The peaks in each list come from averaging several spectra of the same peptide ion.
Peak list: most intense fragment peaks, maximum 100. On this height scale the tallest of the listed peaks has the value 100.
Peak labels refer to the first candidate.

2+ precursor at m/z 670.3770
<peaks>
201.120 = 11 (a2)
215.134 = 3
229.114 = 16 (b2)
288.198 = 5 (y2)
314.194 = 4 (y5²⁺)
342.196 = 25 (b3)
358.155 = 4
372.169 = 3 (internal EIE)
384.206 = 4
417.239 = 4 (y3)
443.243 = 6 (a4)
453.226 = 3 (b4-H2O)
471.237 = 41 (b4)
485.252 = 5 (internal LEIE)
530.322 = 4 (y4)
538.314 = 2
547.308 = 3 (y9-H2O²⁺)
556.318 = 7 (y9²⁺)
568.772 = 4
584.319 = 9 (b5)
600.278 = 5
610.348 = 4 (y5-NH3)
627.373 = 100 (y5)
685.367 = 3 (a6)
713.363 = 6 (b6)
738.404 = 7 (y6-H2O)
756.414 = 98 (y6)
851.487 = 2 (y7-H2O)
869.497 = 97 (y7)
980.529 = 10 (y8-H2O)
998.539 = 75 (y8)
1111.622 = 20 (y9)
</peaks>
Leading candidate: DLLEIEPLELR (almost certain)
Matched intensity: 96% | Residues the ladder does not order: D1-L2, L10-R11

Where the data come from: In terms of species, the sample is from Zea mays. Precursor fragmentation: CID.